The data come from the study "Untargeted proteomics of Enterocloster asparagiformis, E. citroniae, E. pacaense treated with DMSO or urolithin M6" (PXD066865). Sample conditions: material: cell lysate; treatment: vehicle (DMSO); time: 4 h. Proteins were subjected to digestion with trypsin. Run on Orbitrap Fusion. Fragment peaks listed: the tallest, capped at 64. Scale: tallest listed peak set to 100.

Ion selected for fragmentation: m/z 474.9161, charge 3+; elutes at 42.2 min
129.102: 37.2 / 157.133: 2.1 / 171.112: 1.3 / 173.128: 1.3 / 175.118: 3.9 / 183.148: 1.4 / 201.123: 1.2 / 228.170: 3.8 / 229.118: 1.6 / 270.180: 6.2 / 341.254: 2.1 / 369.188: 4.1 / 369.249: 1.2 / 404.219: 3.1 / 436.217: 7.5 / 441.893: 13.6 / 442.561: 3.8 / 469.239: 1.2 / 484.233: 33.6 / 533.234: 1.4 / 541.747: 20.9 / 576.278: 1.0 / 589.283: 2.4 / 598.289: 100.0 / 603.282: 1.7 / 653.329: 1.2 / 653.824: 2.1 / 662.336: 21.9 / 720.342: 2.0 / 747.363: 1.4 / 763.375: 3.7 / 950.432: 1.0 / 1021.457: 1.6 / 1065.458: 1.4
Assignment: VKLDTENYRER
Match probability: 0.99
Other contenders: n/a
Monoisotopic mass: 1421.7263 Da | Precursor mass error: +0.1 ppm | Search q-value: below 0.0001
Annotation: y1 (175.118), internal-LD-CO (201.123), b2 (228.170), internal-LD (229.118), b3 (341.254), y5^2+ (369.188), y10^3+ (441.893), precursor-NH3^3+ (469.239), y7^2+ (484.233), y8-NH3^2+ (533.234), y8^2+ (541.747), y9-H2O^2+ (589.283), y9^2+ (598.289), y10-H2O^2+ (653.329), y10-NH3^2+ (653.824), y10^2+ (662.336), y5-NH3 (720.342), y7-NH3 (950.432), y8-NH3 (1065.458)